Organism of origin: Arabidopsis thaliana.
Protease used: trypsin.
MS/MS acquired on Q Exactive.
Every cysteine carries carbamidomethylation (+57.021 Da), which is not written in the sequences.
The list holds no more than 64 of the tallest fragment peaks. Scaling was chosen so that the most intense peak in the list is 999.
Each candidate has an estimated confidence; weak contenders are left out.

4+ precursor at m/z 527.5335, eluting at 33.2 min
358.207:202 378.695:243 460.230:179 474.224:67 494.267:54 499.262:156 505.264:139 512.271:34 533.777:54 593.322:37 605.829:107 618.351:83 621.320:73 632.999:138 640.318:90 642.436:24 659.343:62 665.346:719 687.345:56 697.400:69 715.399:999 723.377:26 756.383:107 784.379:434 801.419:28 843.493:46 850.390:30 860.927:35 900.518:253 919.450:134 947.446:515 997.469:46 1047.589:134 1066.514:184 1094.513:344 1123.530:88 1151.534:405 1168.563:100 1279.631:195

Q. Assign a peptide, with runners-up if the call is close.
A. {"IPGRFYYYFGKPIETAGK": "99%"}

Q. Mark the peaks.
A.
358.207 → y7 2+
499.262 → y17 4+
505.264 → y5
512.271 → internal-PIETA
605.829 → y11 2+
618.351 → y6
621.320 → internal-PGRFY
632.999 → y16 3+
665.346 → y17 3+
697.400 → y7-H2O
715.399 → y7
784.379 → internal-PGRFYY
843.493 → y8
900.518 → y9
1047.589 → y10